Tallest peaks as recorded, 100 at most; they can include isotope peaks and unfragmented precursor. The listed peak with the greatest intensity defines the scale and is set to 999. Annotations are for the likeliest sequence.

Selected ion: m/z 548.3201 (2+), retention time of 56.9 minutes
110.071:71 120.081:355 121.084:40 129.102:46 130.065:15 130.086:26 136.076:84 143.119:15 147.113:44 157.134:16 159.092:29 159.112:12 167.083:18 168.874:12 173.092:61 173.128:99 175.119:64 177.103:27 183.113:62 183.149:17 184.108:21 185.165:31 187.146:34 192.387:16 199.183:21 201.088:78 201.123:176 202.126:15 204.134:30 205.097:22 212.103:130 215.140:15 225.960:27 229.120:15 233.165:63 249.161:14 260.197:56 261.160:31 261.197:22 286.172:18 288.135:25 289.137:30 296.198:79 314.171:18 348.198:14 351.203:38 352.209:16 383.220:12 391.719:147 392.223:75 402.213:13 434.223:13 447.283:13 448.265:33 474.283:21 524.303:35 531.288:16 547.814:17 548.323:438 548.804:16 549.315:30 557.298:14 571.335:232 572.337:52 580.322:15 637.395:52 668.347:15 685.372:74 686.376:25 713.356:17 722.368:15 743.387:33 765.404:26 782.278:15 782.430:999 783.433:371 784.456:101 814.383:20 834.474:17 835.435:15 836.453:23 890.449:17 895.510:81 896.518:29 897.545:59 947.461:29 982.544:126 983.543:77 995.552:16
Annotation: y1 = 175.119, y3 = 474.283, y4 = 571.335, y4++ = 286.172, y5 = 685.372, y6 = 782.430, y6++ = 391.719, y7 = 895.510, y7++ = 448.265, y8 = 982.544, b2 = 201.123, y5-NH3 = 668.347, y6-NH3 = 765.404, b2-H2O = 183.113, b3-H2O = 296.198, a2 = 173.128, precursor++ = 548.323, PN-CO internal = 184.108, PN internal = 212.103, imm. W = 159.092, b2 isotope = 202.126, y6++ isotope = 392.223, y4 isotope = 572.337, y5 isotope = 686.376, y6 isotope = 783.433, y7 isotope = 896.518, y8 isotope = 983.543
Best hit: ISIPNPWIR (secure)
Chemical formula: C52H82N14O12 | Monoisotopic mass: 1094.6237 Da | Bonds covered: 7 of 8 | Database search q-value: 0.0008 | Observed mass: 1094.626 Da | Stretches of unproven order: W7-I8
Another precursor seems to contribute: AEIFLTYLK, charge 2, m/z 549.32; its peaks: y1 = 147.113, b2 = 201.088, y2 = 260.197, b3 = 314.171, y5 = 637.395, y6 = 784.456, y7 = 897.545

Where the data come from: Taxon: Scophthalmus maximus. The sample: material: liver lipid droplets; time: 48 hours post-injection; treatment: PBS injection (control). enzyme=trypsin. Spectra were acquired by HCD fragmentation; the instrument was Q Exactive HF.